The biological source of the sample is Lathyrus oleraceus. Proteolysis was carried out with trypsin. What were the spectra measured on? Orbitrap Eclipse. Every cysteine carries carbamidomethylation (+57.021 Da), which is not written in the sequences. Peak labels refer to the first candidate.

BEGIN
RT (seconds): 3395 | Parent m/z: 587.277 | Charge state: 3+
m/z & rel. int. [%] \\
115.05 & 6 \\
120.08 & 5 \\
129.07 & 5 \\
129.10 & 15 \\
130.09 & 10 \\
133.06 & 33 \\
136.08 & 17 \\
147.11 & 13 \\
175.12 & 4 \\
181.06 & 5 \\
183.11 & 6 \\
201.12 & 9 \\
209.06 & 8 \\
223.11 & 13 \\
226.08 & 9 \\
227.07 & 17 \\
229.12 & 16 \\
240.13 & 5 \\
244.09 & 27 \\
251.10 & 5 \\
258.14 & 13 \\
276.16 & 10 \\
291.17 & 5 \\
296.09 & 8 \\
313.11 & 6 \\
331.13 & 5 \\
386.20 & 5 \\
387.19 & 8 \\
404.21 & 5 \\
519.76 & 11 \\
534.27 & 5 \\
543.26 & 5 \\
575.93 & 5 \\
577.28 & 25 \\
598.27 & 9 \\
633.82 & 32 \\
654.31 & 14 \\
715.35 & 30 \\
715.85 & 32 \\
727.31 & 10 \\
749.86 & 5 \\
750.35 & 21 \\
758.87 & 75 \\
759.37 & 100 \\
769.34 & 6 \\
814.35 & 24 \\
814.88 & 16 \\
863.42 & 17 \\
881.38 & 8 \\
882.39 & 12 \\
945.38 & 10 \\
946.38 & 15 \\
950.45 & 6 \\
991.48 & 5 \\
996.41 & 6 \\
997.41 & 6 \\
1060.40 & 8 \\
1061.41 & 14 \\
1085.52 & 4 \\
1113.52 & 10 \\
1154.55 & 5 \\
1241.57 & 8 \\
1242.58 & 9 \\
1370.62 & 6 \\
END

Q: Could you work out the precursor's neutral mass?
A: That works out to 1758.809 Da: (m/z − 1.00728) × 3.

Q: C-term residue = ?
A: That is lysine (K).

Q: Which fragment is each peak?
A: {"y1": 147.11, "y2": 276.16, "y3": 404.21, "y5": 654.31, "y6": 769.34, "y8²⁺": 519.76, "y9²⁺": 577.28, "y10²⁺": 633.82, "y11²⁺": 715.35, "y12²⁺": 758.87, "b2": 244.09, "b3": 331.13, "b8": 991.48, "y1-H2O": 129.10, "y1-NH3": 130.09, "y2-H2O": 258.14, "y3-H2O": 386.20, "y3-NH3": 387.19, "y12-H2O²⁺": 749.86, "y12-NH3²⁺": 750.35, "b2-H2O": 226.08, "b2-NH3": 227.07, "b3-H2O": 313.11, "int. ID-CO": 201.12, "int. SY-CO": 223.11, "int. ID": 229.12, "int. SY": 251.10, "Y immonium": 136.08, "y11²⁺ 13C": 715.85, "y12²⁺ 13C": 759.37}

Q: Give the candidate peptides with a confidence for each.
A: DQSYIDRLDSYQEK
Confidence in the match: 0.99

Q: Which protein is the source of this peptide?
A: Acetyl-coenzyme A carboxylase carboxyl transferase subunit beta, chloroplastic (accD, P18823, Pisum sativum), residues 335 to 348 (not unique: other genes encoding it, 1).

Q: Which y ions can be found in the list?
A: y1, y2, y3, y5, y6, y8, y9, y10, y11 and y12.

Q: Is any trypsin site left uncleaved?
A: 1, namely after R7.